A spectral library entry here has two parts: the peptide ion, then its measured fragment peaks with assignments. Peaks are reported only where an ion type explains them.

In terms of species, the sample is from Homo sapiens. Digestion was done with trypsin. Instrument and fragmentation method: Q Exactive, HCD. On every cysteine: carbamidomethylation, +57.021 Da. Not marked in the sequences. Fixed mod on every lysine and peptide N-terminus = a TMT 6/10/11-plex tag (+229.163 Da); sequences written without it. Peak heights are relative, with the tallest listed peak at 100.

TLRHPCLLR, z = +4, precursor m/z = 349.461
133.043 8 C(cam) immonium
158.093 16 y1-NH3
175.119 78 y1
230.096 16 int(PC-CO)
230.170 42 whole tag
246.127 20 int(CL-CO)
246.492 2 b4^3+
258.091 16 int(PC)
271.176 19 y2-NH3
274.122 15 int(CL)
288.204 39 y2
300.706 86 b3^2+
303.224 9 a1
329.689 16 y5^2+
331.218 31 b1
360.722 11 b4-NH3^2+
369.232 15 b4^2+
371.175 8 int(PCL)
384.260 4 y3-NH3
387.205 3 int(CLL)
401.287 41 y3
416.308 4 a2
444.304 30 b2
544.292 8 y4-NH3
561.318 100 y4
572.408 4 a3
583.376 14 b3-NH3
600.404 39 b3
658.371 9 y5
Probability: 99%

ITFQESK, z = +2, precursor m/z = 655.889
120.081 1 F immonium
230.170 100 whole tag
276.135 1 int(FQ)
315.259 20 a1
343.254 26 b1
376.275 19 y1
416.306 1 a2
444.301 17 b2
463.307 22 y2
563.376 5 a3
574.339 2 y3-H2O
591.369 12 b3
592.349 13 y3
646.884 1 precursor-H2O^2+
647.381 3 precursor-NH3^2+
691.435 5 a4
702.398 1 b4-NH3
703.385 3 y4-NH3
719.429 12 b4
720.406 8 y4
820.476 3 a5
848.471 9 b5
867.476 14 y5
935.505 4 b6
950.515 3 y6-H2O
968.526 25 y6
Probability: 99%

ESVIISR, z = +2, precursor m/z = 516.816
157.108 2 y1-H2O
158.092 33 y1-NH3
175.119 75 y1
183.113 2 int(IS-H2O)
187.108 6 int(SV)
199.180 2 int(II-CO)
201.123 3 int(IS)
227.176 5 int(II)
230.170 100 whole tag
244.140 2 y2-H2O
245.124 27 y2-NH3
262.151 12 y2
300.192 9 int(SVI)
331.218 15 a1
358.209 11 y3-NH3
359.212 22 b1
375.234 5 y3
418.250 6 a2
428.234 5 b2-H2O
446.245 37 b2
488.319 6 y4
507.809 14 precursor-H2O^2+
527.301 10 b3-H2O
545.313 95 b3
587.387 8 y5
630.402 8 a4
657.397 2 y6-NH3
658.398 96 b4
674.420 35 y6
771.481 21 b5
Probability: 99%

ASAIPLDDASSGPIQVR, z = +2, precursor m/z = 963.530
155.082 2 int(GP)
175.119 16 y1
183.149 3 int(IP-CO)
211.144 3 int(IP)
230.170 34 whole tag
273.212 17 a1
301.207 20 b1
339.202 3 int(PIQ)
360.245 4 a2
388.239 26 b2
402.247 4 y3
431.282 27 a3
441.198 4 int(PLDD)
441.267 4 b3-H2O
459.277 100 b3
512.235 2 int(PLDDA)
544.368 24 a4
572.361 59 b4
612.384 3 y5
756.433 3 y7
897.530 4 b7
914.506 34 y9
1012.550 8 b8
1029.529 19 y10
1354.695 68 y13
1467.778 3 y14
1625.852 4 y16
Probability: 99%

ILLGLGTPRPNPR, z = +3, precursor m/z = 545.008
143.118 5 int(LG-CO)
158.092 11 y1-NH3
171.113 4 int(LG)
175.119 27 y1
199.181 11 int(LL-CO)
212.103 12 int(PN)
227.176 6 int(LL)
230.170 100 whole tag
254.161 5 y2-H2O
255.145 24 y2-NH3
272.172 15 y2
284.196 6 int(LLG)
315.260 29 a1
343.254 54 b1
360.201 12 y6-NH3^2+
368.714 7 y6^2+
456.338 46 b2
465.256 3 y4-H2O
466.240 4 y4-NH3
483.267 54 y4
539.006 15 precursor-H2O^3+
569.422 26 b3
575.880 6 b9^2+
589.343 11 y11^2+
622.342 11 y5-NH3
626.443 95 b4
645.884 22 y12^2+
681.428 15 b11^2+
711.536 5 a5
719.394 70 y6-NH3
736.428 5 y6
739.529 15 b5
796.550 22 b6
820.447 10 y7-NH3
877.463 29 y8-NH3
894.486 5 y8
1047.571 14 y10-NH3
1160.648 5 y11-NH3
Probability: 99%